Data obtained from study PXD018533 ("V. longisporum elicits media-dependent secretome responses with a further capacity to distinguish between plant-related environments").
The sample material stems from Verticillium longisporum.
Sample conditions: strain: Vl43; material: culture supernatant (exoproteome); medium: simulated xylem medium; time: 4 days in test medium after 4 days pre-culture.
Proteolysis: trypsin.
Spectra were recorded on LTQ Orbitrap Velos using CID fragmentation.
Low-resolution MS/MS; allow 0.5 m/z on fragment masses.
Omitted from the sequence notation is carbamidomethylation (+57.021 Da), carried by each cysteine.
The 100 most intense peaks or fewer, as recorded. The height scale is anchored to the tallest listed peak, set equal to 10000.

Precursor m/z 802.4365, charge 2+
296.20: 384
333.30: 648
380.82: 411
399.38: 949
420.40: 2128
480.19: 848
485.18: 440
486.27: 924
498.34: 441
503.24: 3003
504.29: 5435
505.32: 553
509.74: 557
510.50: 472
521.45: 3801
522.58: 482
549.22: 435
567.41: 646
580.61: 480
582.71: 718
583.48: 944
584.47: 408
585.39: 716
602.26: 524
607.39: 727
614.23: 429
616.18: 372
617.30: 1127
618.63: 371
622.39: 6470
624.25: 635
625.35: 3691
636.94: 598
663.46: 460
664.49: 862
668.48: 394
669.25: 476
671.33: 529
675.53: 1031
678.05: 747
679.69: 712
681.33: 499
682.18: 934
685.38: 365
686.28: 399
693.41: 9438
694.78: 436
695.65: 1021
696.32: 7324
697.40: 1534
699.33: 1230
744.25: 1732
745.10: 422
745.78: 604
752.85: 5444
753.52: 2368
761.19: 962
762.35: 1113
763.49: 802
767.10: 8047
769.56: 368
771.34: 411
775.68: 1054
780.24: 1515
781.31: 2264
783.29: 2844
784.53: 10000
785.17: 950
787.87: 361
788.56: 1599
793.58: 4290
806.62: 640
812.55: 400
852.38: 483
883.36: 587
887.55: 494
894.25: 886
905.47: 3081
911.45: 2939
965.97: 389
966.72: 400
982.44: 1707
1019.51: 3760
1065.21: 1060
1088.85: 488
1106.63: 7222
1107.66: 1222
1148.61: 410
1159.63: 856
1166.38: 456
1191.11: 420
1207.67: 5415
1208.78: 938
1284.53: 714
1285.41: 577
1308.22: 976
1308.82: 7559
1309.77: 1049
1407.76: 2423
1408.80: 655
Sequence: VPVTTSNVLATTSASR
Reliability: near certain
PTMs: none | Formula: C67H118N20O25 | Bonds covered: 13 of 15 | Residues whose order the peaks leave open: A14-R16
Fragment annotation: 296.20 b3; 333.30 y3; 420.40 y4; 480.19 b5-H2O; 498.34 b5; 521.45 y5; 522.58 y5 isotope; 567.41 b6-H2O; 585.39 b6; 622.39 y6; 671.33 a7; 675.53 y7-H2O; 681.33 b7-H2O; 693.41 y7; 695.65 y14-H2O++; 699.33 b7; 752.85 y15++; 781.31 b8-NH3; 788.56 y8-H2O; 793.58 precursor-H2O++; 806.62 y8; 887.55 y9-H2O; 905.47 y9; 911.45 b9; 982.44 b10; 1019.51 y10; 1106.63 y11; 1107.66 y11 isotope; 1207.67 y12; 1208.78 y12 isotope; 1308.82 y13; 1309.77 y13 isotope; 1407.76 y14; 1408.80 y14 isotope